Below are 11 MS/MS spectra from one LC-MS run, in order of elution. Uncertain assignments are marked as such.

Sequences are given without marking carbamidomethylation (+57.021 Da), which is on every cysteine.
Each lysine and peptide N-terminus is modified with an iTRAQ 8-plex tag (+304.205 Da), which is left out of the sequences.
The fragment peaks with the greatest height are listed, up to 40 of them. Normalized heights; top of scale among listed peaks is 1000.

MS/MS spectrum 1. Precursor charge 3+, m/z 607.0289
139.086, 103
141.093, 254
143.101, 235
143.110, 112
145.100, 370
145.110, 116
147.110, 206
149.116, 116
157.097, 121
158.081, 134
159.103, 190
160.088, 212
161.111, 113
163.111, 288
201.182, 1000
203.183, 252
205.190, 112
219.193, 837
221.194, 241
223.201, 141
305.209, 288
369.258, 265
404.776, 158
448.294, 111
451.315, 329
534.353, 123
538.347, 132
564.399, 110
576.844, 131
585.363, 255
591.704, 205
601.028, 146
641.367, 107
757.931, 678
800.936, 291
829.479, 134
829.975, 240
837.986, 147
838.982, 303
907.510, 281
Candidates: {"KASGAEESK": "90%"}
Labelled peaks:
m/z 305.209: intact tag
m/z 369.258: b1^2
m/z 404.776: b2^2
m/z 448.294: b3^2
m/z 451.315: y1
m/z 538.347: y2
m/z 576.844: b6^2
m/z 641.367: b7^2

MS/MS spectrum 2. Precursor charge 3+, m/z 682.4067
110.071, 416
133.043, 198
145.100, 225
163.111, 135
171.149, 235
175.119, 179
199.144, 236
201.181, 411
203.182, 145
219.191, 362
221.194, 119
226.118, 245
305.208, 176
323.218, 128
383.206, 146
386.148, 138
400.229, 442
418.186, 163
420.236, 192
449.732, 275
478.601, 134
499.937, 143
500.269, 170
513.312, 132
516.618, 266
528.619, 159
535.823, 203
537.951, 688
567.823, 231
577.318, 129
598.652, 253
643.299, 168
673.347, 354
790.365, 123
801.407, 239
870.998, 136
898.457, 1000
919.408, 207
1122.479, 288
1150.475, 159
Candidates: {"DHAVVVGVYRPPK": "55%", "KKNVAGTGSDR": "5%", "anything else": "40%"}
The fragments do not clearly separate these candidates.
Labelled peaks for the first candidate:
m/z 110.071: Imm-H
m/z 323.218: y3^2
m/z 420.236: b1

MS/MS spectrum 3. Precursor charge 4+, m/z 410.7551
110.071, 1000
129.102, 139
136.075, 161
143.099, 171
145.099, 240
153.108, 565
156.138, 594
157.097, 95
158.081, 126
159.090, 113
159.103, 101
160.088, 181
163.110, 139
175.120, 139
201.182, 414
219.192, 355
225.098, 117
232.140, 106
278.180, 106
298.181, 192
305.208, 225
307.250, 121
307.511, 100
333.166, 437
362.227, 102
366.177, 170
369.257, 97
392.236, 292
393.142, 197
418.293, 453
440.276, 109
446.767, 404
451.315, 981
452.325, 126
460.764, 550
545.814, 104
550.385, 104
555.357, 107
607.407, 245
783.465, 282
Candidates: {"LHLDHLGVK": "99%"}
Labelled peaks:
m/z 110.071: Imm-H
m/z 129.102: internal GV-28
m/z 157.097: internal GV
m/z 278.180: b2^2
m/z 307.511: b5^3
m/z 366.177: internal HLD
m/z 392.236: b4^2
m/z 418.293: b1
m/z 451.315: y1
m/z 460.764: b5^2
m/z 545.814: b7^2
m/z 550.385: y2
m/z 555.357: b2
m/z 607.407: y3
m/z 783.465: b4

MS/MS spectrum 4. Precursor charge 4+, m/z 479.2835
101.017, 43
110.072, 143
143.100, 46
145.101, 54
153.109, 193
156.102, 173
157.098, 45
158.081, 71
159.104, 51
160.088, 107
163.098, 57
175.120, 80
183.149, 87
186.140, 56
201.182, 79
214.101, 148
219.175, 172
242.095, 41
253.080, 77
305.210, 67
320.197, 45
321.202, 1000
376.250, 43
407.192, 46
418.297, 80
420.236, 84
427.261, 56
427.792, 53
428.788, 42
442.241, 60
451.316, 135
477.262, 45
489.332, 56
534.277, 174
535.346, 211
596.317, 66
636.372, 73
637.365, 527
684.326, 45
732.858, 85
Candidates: {"LALEHVHVEMK": "90%"}
Labelled peaks:
m/z 110.072: Imm-H
m/z 305.210: intact tag
m/z 418.297: b1
m/z 451.316: y1
m/z 489.332: b2

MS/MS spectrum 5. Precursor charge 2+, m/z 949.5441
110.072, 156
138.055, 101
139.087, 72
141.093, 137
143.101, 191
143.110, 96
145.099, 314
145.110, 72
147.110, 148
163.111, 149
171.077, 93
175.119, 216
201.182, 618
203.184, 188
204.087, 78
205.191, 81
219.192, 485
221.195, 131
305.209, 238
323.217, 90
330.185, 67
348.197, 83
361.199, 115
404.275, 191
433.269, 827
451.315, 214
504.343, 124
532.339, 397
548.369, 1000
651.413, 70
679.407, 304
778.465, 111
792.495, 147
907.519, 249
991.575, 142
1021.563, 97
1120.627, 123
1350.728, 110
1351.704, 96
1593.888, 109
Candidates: {"QVFIDGGVTEPK": "99%"}
Labelled peaks:
m/z 433.269: b1
m/z 451.315: y1
m/z 504.343: a2
m/z 532.339: b2
m/z 548.369: y2
m/z 651.413: a3
m/z 679.407: b3
m/z 778.465: y4
m/z 792.495: b4
m/z 907.519: b5
m/z 991.575: y7
m/z 1021.563: b7
m/z 1120.627: b8
m/z 1350.728: b10

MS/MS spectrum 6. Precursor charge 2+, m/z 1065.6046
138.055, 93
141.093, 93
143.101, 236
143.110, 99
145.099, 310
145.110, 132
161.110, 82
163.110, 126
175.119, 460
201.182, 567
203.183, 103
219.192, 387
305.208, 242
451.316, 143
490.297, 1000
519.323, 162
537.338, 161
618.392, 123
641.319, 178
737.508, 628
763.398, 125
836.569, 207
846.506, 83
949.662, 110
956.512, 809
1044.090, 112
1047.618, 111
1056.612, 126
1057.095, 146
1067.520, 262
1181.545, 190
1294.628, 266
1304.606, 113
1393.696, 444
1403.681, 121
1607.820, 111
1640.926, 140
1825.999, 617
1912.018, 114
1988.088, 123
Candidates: {"KVIDTAMSADTTIR": "90%"}
Labelled peaks:
m/z 175.119: y1
m/z 490.297: y4
m/z 737.508: b1
m/z 763.398: y7
m/z 949.662: b3
m/z 1057.095: prec-17^2
m/z 1181.545: y11
m/z 1294.628: y12
m/z 1393.696: y13

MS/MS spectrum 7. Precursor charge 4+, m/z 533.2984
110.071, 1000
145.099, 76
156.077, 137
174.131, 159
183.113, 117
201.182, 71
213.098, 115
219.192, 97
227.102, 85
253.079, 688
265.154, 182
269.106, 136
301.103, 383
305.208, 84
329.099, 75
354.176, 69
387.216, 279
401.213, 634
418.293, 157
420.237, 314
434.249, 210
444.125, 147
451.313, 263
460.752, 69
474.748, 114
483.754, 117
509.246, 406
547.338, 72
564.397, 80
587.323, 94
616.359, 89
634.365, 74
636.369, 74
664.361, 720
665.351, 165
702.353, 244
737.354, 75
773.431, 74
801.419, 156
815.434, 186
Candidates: {"EISFGQCPEITLK": "90%"}
Labelled peaks:
m/z 305.208: intact tag
m/z 434.249: b1
m/z 451.313: y1
m/z 547.338: b2
m/z 564.397: y2
m/z 616.359: b3-18
m/z 634.365: b3

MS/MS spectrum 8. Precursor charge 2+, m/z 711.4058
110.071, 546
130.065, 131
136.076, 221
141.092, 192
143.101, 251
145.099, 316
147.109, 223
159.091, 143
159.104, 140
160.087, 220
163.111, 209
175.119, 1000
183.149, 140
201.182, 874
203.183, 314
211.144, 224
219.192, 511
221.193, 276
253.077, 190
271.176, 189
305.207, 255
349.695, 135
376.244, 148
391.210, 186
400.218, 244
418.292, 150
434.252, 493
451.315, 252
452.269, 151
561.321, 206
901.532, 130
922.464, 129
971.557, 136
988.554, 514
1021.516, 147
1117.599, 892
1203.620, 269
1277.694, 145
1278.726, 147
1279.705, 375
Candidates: {"ESGGWTVILR": "99%"}
Labelled peaks:
m/z 159.091: Imm-W
m/z 175.119: y1
m/z 271.176: y2-17
m/z 434.252: b1
m/z 901.532: y8
m/z 922.464: b6
m/z 988.554: y9
m/z 1021.516: b7

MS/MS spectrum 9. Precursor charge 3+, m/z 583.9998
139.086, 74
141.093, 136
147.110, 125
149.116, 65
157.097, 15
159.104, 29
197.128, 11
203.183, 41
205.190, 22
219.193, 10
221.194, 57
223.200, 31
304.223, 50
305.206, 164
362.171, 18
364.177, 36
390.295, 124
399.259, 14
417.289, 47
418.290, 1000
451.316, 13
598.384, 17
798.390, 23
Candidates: {"SFGSDLQIFK": "90%"}
Labelled peaks:
m/z 451.316: y1
m/z 598.384: y2
m/z 798.390: b5

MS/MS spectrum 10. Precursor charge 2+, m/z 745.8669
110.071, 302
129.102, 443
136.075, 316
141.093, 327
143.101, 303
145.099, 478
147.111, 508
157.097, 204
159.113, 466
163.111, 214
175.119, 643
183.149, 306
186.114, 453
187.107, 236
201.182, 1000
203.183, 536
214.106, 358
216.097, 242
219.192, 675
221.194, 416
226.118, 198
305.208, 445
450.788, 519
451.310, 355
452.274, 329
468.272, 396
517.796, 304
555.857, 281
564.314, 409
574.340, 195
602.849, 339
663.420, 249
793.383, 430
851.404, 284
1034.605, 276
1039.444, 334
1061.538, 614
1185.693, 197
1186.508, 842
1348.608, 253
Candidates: {"FMDNDELFR": "90%"}
Labelled peaks:
m/z 175.119: y1
m/z 564.314: y4
m/z 793.383: y6
m/z 1039.444: y8

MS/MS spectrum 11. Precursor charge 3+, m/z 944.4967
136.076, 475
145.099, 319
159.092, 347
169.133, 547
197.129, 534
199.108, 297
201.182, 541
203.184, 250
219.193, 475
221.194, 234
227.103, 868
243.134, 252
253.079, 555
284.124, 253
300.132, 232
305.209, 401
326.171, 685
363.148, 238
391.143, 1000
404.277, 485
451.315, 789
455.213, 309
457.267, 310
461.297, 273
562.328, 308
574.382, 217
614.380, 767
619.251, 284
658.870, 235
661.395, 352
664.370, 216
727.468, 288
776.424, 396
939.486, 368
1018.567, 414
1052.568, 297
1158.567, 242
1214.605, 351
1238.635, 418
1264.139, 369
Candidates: {"WAVDYIGEPEPEVEWIYK": "99%"}
Labelled peaks:
m/z 136.076: Imm-Y
m/z 159.092: Imm-W
m/z 284.124: internal GEP
m/z 326.171: internal PEV
m/z 451.315: y1
m/z 455.213: internal EPEV
m/z 562.328: b2
m/z 614.380: y2
m/z 661.395: b3
m/z 727.468: y3
m/z 776.424: b4
m/z 939.486: b5
m/z 1052.568: b6
m/z 1238.635: b8

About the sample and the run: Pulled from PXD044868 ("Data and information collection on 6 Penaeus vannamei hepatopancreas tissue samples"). Taxon: Penaeus vannamei. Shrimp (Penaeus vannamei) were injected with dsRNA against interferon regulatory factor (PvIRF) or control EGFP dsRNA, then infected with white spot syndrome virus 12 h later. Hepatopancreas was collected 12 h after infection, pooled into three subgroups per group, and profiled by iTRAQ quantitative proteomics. Experimental condition: material: hepatopancreas; treatment: white spot syndrome virus infection; time: 12 h post infection. Proteins were proteolysed with trypsin. The instrument used was Q Exactive HF.